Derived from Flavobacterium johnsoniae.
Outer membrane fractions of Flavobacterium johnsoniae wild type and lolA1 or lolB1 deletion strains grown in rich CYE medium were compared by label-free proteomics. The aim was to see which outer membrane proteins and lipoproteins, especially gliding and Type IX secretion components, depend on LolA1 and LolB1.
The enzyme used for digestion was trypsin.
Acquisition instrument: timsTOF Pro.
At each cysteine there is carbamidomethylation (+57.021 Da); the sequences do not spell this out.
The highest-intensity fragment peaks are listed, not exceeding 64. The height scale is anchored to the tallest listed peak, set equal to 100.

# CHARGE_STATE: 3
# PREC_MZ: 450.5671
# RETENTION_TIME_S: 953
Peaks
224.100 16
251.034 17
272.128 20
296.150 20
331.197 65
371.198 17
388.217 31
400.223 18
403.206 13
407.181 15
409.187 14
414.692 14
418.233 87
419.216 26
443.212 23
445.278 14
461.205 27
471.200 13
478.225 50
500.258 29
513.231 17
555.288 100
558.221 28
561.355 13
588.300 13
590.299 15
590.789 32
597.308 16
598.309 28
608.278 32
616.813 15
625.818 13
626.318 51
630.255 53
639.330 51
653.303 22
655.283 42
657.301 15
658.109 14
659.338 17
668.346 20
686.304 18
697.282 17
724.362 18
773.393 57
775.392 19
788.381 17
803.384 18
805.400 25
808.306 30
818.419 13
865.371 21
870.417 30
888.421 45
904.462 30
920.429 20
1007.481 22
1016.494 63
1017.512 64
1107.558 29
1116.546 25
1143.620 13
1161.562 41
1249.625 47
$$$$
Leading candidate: VAYKDFAHSPSK, 99%
Modifications: none
Chemical formula: C62H92N16O18
Intensity explained: 34%
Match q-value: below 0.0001
Residues whose order the peaks leave open: Y3-K4, S11-K12
Peak annotations: 331.197 y(3); 400.223 y(4)-H2O; 418.233 y(4); 471.200 int DFAH; 500.258 y(9)-NH3++; 555.288 y(5); 590.299 y(10)++; 616.813 y(11)-H2O++; 625.818 y(11)++; 626.318 y(6); 724.362 b(6); 773.393 y(7); 870.417 y(8)-H2O; 888.421 y(8); 1116.546 b(10); 1161.562 y(10)-H2O